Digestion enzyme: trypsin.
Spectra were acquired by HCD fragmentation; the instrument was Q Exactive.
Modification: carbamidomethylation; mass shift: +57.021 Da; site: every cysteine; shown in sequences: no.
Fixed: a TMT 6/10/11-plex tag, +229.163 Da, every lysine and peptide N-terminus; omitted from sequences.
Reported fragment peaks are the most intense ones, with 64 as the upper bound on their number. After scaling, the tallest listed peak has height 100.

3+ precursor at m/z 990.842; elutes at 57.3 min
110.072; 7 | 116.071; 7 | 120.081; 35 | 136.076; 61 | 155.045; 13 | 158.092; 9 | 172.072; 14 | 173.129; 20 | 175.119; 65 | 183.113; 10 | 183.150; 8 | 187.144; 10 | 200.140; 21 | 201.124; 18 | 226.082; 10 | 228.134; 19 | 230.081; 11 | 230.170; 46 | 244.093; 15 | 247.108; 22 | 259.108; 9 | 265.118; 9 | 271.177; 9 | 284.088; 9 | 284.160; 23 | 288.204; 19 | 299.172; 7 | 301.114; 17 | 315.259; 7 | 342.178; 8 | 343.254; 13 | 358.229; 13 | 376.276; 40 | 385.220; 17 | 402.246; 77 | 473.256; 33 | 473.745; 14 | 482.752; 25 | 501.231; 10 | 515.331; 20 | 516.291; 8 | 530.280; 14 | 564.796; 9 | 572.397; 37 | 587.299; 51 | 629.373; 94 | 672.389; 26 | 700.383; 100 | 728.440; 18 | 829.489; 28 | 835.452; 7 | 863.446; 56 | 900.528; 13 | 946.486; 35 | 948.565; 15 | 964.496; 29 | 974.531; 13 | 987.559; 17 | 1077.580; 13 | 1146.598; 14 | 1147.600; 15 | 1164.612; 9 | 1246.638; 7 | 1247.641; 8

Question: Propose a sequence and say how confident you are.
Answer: QDGGLYTLSLGNEFGSDSATVNINIR, 99%

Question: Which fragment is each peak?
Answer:
ion	m/z
b5+	700.383
y5+	629.373
y3+	402.246
y1+	175.119
imm. Y	136.076
b6+	863.446
b4+	587.299
whole tag	230.170
imm. F	120.081
b7-H2O+	946.486
b2+	473.256
b7+	964.496
y7+	829.489
a5+	672.389
int YT-H2O	247.108
int NI-CO	200.140
int LS-CO	173.129
y4+	515.331
y2+	288.204
int NI	228.134
int LS	201.124
y6+	728.440
y9+	987.559
y3-NH3+	385.220
int GNE	301.114
b9-H2O+ iso1	1147.600
int NE	244.093
b3+	530.280
b9-H2O+	1146.598
int GN	172.072
b1+	358.229
b8+	1077.580
y8+	900.528
int NE-H2O	226.082
int LS-H2O	183.113
int YT	265.118
y1-NH3+	158.092
b9+	1164.612
y2-NH3+	271.177
int NIN	342.178
y12+ iso1	1247.641
y12+	1246.638
a6+	835.452

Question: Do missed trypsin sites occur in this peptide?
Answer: Missed cleavages: none.

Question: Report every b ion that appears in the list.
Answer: b1, b2, b3, b4, b5, b6, b7, b8 and b9.

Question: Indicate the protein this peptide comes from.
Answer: Titin (Ttn, A2ASS6), residues 35186 to 35211.